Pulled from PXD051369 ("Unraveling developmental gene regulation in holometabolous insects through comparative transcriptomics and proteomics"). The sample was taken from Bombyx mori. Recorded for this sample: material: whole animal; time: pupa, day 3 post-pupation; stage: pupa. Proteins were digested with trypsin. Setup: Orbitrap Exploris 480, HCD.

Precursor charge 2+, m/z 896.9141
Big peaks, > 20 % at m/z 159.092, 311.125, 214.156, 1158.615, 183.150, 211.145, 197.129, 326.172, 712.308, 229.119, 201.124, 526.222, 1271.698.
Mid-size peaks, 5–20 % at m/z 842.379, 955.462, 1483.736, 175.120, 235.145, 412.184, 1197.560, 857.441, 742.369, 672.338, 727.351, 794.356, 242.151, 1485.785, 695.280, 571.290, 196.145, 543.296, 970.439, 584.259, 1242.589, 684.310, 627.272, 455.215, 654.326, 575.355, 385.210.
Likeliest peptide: EVVGWTPANENWVYE [0.90]
Elemental formula: C83H113N19O26; Explained intensity: 39%; Cleavages seen: 6 of 14; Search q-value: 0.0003; Protein: Nucleoside diphosphate kinase (100101186, Q1HPI5); Organism: Bombyx mori; Order not shown by the fragments: E1-V2, V3-G4, P7-N11, W12-V13, Y14-E15
Fragment assignments: 311.125 is y2 | 229.119 is b2 | 385.210 is b4 | 571.290 is b5 | 672.338 is b6 | 1197.560 is b11 | 654.326 is b6-18 | 201.124 is a2 | 543.296 is a5 | 412.184 is int PANE | 712.308 is int PANENW | 159.092 is Imm-W